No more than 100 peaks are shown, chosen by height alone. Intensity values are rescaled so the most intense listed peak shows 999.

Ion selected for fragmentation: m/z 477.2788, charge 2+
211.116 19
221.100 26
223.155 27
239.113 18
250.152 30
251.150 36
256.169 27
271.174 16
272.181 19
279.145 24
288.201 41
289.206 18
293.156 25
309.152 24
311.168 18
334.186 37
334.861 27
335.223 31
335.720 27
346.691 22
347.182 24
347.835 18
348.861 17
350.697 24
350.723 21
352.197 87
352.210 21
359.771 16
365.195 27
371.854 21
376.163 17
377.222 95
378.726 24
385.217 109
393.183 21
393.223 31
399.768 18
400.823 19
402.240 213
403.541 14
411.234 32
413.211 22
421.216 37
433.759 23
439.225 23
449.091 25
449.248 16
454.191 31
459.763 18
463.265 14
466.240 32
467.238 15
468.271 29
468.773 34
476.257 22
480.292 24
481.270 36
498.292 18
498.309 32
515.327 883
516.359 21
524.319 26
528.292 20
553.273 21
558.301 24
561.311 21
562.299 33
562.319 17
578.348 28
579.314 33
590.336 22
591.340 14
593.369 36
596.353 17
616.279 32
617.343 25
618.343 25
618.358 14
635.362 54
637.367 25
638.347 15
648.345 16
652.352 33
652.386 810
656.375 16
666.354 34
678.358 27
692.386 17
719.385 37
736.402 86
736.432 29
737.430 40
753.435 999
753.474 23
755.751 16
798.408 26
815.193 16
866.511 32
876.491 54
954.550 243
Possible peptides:
  SLTHLNLR (prob. 99%)
Molecular formula: C41H72N14O12; Calculated mass: 952.5454 Da; Error: -2.5 ppm; Matched intensity: 68%; Cleavages seen: 6 of 7; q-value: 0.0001; Protein: NLR family pyrin domain containing 13 (NLRP13, G3MYV6); Position in protein: 901-908; Protein's organism: Bos taurus; Observed mass: 952.543 Da; Stretches of unproven order: L7-R8
Ions assigned: y6 (753.435); y4 (515.327); y5 (652.386); y3 (402.240); y3-NH3 (385.217); y6²⁺ (377.222); int(LTH) (352.197); y6-NH3 (736.402); y5-NH3 (635.362); y2 (288.201); b4-H2O (421.216); int(LTH-H2O) (334.186); int(HL) (251.150); precursor-NH3²⁺ (468.773); b6 (666.354); a4 (411.234); y4-NH3 (498.309); y7 (866.511); int(THLN) (466.240); precursor-H2O²⁺ (468.271); int(HL-CO) (223.155); int(TH-H2O) (221.100); b4 (439.225); y7²⁺ (433.759); b4-H2O²⁺ (211.116); int(TH) (239.113); y2 iso1 (289.206); y2-NH3 (271.174); b6-H2O (648.345); int(THLN) iso1 (467.238)

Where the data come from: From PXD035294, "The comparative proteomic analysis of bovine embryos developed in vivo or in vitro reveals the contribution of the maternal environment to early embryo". The sample was sourced from Bos taurus. Digest: trypsin. Which instrument? timsTOF.